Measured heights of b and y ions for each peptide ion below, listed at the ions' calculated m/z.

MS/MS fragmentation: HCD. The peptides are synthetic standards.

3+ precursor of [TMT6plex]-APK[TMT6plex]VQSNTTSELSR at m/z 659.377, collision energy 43
175.119 85 y1
262.151 15 y2
301.207 100 b1
375.235 41 y3
378.263 30 b3 2+
398.260 6 b2
427.797 28 b4 2+
491.826 37 b5 2+
504.278 8 y4
535.342 14 b6 2+
591.310 16 y5
592.364 28 b7 2+
642.887 16 b8 2+
692.357 14 y6
693.411 14 b9 2+
736.927 11 b10 2+
755.518 3 b3
789.936 3 y12 2+
793.405 14 y7
801.449 13 b11 2+
838.462 45 y13 2+
854.586 2 b4
901.507 7 b13 2+
907.448 10 y8
994.480 19 y9
1122.539 15 y10
1221.607 12 y11

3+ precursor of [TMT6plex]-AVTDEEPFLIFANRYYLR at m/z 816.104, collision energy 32
175.119 67 y1
616.350 67 b4
786.938 100 y12 2+
874.436 100 b6
915.981 67 y14 2+

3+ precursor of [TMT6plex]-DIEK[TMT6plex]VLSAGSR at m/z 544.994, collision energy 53
175.119 50 y1
262.151 6 y2
319.172 8 y3
345.197 100 b1
390.210 11 y4
458.281 22 b2
472.794 34 b4 2+
477.242 11 y5
522.329 10 b5 2+
578.871 3 b6 2+
587.324 26 b3
590.326 10 y6
622.387 2 b7 2+
689.394 5 y7

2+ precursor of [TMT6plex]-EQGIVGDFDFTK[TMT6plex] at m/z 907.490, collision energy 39
359.213 74 b1
376.276 61 y1
477.323 43 y2
487.271 50 b2
544.293 99 b3
624.392 100 y3
657.377 95 b4
739.419 20 y4
756.445 46 b5
813.467 11 b6
886.487 49 y5
928.494 57 b7
1001.514 11 y6
1058.536 48 y7
1075.562 8 b8
1157.604 29 y8
1190.589 48 b9
1270.688 4 y9
1327.710 13 y10
1337.657 6 b10
1455.768 5 y11

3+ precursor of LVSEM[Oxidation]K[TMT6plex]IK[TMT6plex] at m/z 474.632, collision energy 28
213.160 12 b2
300.192 2 b3
376.276 11 y1
423.812 8 y3 2+
467.267 2 b6 2+
489.360 5 y2
497.330 13 y4 2+
561.852 8 y5 2+
605.367 100 y6 2+
654.902 6 y7 2+

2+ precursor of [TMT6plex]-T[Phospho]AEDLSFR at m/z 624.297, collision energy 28
175.119 23 y1
322.187 5 y2
409.219 8 y3
411.184 30 b1
482.221 3 b2
522.303 100 y4
611.264 12 b3
637.330 14 y5
726.291 51 b4
766.373 8 y6
837.410 31 y7
839.375 8 b5
926.407 3 b6

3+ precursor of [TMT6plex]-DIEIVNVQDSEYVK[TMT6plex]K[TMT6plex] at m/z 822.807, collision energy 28
345.197 20 b1
367.270 5 y2 2+
376.276 21 y1
416.805 6 y3 2+
458.281 11 b2
498.336 24 y4 2+
562.858 6 y5 2+
587.324 32 b3
606.374 100 y6 2+
663.887 13 y7 2+
700.408 33 b4
727.916 18 y8 2+
733.534 17 y2
777.451 14 y9 2+
799.476 37 b5
832.602 8 y3
834.472 24 y10 2+
884.006 20 y11 2+
913.519 20 b6
940.548 14 y12 2+
995.665 8 y4
1005.070 15 y13 2+
1012.588 12 b7
1046.072 9 b14 2+
1061.612 8 y14 2+
1211.740 6 y6
1255.673 13 b9

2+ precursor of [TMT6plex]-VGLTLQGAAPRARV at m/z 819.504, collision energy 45
274.187 12 y2
329.239 75 b1
345.224 14 y3
386.260 100 b2
499.344 62 b3
570.336 5 y11 2+
598.378 10 y5
600.392 61 b4
647.396 5 b11 2+
655.389 3 y13 2+
669.415 4 y6
713.476 19 b5
740.453 13 y7
797.474 8 y8
841.534 19 b6
898.556 25 b7
925.533 6 y9
969.593 15 b8
1038.617 4 y10
1040.630 10 b9
1139.664 7 y11
1309.770 10 y13

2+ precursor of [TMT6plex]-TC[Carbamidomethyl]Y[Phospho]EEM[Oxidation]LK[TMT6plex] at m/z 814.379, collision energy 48
331.218 72 b1
376.276 100 y1
489.360 43 y2
491.249 55 b2
734.278 16 b3
863.321 26 b4
992.363 19 b5

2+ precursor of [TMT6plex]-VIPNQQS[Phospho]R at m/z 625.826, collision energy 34
175.119 31 y1
329.239 86 b1
442.323 100 b2
653.418 14 b4
781.477 15 b5
909.536 6 b6

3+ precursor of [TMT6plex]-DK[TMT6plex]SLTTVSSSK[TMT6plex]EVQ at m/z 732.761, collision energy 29
147.076 11 y1
246.145 2 y2
345.197 11 b1
395.247 5 b3 2+
451.789 15 b4 2+
502.313 17 b5 2+
552.837 26 b6 2+
602.371 29 b7 2+
645.887 13 b8 2+
689.403 5 b9 2+
732.445 100 y4
732.919 55 b10 2+
819.477 8 y5
906.509 10 y6
911.548 3 b11 2+
926.543 7 y13 2+
976.069 4 b12 2+
993.541 18 y7
1025.604 5 b13 2+

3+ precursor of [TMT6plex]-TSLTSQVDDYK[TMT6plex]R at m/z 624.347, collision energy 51
175.119 74 y1
266.692 2 y2 2+
331.218 41 b1
348.224 21 y3 2+
405.737 11 y4 2+
418.250 100 b2
531.334 58 b3
632.382 34 b4
695.440 19 y3
719.414 11 b5
810.467 9 y4
847.472 6 b6
925.494 3 y5
1024.562 3 y6
1061.568 2 b8
1176.595 2 b9
1239.653 3 y8
1340.701 2 y9

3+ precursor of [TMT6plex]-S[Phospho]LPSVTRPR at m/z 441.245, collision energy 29
175.119 20 y1
214.640 3 y3 2+
265.164 12 y4 2+
272.172 25 y2
314.698 10 y5 2+
358.214 7 y6 2+
397.169 28 b1
406.741 100 y7 2+
463.283 60 y8 2+
510.253 15 b2
529.320 11 y4
574.307 5 b8 2+
628.389 3 y5
694.337 7 b4
715.421 3 y6
793.406 1 b5
812.474 2 y7

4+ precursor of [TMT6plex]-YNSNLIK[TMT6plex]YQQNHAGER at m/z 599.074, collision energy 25
175.119 47 y1
181.095 5 y3 2+
285.143 42 y5 2+
342.165 11 y6 2+
361.183 47 y3
393.234 11 b1
432.220 100 y4
507.276 26 b2
524.953 5 y11 3+
551.755 11 y9 2+
562.648 5 y12 3+
569.279 47 y5
594.308 32 b3